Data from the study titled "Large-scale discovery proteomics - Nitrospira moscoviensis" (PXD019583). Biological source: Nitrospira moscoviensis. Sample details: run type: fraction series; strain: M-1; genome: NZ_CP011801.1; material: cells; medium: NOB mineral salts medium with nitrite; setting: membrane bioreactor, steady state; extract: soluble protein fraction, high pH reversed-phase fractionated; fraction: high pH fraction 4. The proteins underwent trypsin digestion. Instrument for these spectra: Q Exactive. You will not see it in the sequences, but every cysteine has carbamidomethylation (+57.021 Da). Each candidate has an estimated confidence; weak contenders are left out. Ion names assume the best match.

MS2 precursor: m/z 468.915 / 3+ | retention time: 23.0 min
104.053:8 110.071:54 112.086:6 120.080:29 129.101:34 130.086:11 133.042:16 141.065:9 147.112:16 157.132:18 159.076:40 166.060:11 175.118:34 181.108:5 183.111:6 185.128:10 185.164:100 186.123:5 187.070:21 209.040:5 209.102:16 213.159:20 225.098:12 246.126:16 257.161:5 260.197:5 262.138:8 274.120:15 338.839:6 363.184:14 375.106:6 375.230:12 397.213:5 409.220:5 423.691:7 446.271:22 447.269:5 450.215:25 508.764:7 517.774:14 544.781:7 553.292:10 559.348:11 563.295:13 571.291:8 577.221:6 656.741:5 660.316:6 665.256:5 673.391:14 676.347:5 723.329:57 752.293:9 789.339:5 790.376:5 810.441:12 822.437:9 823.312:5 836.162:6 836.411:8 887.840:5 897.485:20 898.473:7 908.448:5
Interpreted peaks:
175.118	y1
375.230	y3
446.271	y4
559.348	y5
673.391	y6
810.441	y7
897.485	y8
517.774	y9++
553.292	y10++
187.070	b2
423.691	b8++
257.161	y2-NH3
397.213	y7-NH3++
508.764	y9-H2O++
544.781	y10-NH3++
159.076	a2
110.071	immonium H
112.086	immonium R-NH3
Likeliest peptide: DALAHSHNLATVR, secure
Modified residues: none | Molecular formula: C59H97N21O19 | Calculated monoisotopic mass: 1403.7270 Da | Protein: Penicillin-binding protein 1A (mrcA, A0A0K2GID9) | Organism: Nitrospira moscoviensis | Precursor neutral mass: 1403.723 Da | Residues the ladder does not order: D1-A2, T11-V12
Apparently also in the isolation window: VICLSTDK, charge 2, m/z 468.24; its peaks: y1 147.112, b2 213.159, y2 262.138, y3 363.184, y4 450.215, y5 563.295, y6 723.329, y7 836.411